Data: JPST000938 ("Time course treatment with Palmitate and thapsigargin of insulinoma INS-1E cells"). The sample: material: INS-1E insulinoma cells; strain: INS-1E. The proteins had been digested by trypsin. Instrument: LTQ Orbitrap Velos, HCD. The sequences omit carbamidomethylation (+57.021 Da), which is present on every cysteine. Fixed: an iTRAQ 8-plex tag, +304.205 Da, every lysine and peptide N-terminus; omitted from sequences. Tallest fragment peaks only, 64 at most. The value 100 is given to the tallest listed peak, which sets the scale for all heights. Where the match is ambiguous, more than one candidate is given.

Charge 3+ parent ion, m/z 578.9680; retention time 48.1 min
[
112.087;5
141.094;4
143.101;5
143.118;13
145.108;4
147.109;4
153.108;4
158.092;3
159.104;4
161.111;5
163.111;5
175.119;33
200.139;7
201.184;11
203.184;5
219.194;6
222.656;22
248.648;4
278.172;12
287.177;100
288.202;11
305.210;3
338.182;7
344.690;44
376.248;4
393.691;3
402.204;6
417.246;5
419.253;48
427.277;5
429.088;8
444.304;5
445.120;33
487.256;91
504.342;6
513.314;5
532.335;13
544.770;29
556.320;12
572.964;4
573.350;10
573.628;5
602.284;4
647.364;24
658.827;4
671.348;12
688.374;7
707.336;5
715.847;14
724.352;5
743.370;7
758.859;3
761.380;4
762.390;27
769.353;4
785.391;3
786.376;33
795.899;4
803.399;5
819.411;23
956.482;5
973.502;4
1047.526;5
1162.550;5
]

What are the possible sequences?
NLDDGIDDERLR (near certain)

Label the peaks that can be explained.
175.119 y1; 288.202 y2; 444.304 y3; 222.656 y3 2+; 573.350 y4; 287.177 y4 2+; 688.374 y5; 344.690 y5 2+; 803.399 y6; 402.204 y6 2+; 973.502 y8; 487.256 y8 2+; 544.770 y9 2+; 602.284 y10 2+; 658.827 y11 2+; 419.253 b1; 532.335 b2; 647.364 b3; 762.390 b4; 819.411 b5; 1047.526 b7; 1162.550 b8; 724.352 b10 2+; 158.092 y1-NH3; 427.277 y3-NH3; 556.320 y4-NH3; 278.172 y4-H2O 2+; 671.348 y5-NH3; 785.391 y6-H2O; 786.376 y6-NH3; 393.691 y6-NH3 2+; 956.482 y8-NH3; 504.342 a2; 572.964 precursor-H2O 3+; 112.087 immonium R-NH3; 305.210 intact tag

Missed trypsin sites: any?
1, on the C-terminal side of R10.

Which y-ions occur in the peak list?
y1, y2, y3, y4, y5, y6, y8, y9, y10 and y11.

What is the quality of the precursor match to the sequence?
m/z calculated: 578.9690. Resulting error: -1.7 ppm.